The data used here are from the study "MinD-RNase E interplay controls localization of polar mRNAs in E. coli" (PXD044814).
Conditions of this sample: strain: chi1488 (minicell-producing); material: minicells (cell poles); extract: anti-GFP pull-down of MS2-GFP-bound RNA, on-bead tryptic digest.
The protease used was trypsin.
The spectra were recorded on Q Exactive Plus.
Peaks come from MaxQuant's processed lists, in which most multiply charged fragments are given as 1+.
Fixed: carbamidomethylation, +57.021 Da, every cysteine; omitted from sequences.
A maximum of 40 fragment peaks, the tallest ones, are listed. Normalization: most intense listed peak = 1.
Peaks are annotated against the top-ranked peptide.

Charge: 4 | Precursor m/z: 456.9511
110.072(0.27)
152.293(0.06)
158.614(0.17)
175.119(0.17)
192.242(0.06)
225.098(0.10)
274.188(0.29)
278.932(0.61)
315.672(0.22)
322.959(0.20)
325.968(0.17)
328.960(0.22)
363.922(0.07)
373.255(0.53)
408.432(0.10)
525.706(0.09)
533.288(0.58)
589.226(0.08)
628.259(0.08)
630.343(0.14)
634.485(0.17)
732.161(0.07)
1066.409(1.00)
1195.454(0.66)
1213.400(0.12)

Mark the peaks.
y1 +R at 175.119, y2 +V at 274.188, y3 +V at 373.255, y4 +C at 533.288, y5 +P at 630.343, y5++ at 315.672, b2 +HS at 225.098, b5 +HEH at 628.259, b9 at 1066.409, b10 +E at 1195.454, b10-H2O++ at 589.226, immonium H at 110.072

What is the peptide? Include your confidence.
- HSHEHHADDEPCVVR - almost certain

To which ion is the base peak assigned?
m/z 1066.409 is b9: the first 9 residues (HSHEHHADD), charge 1+.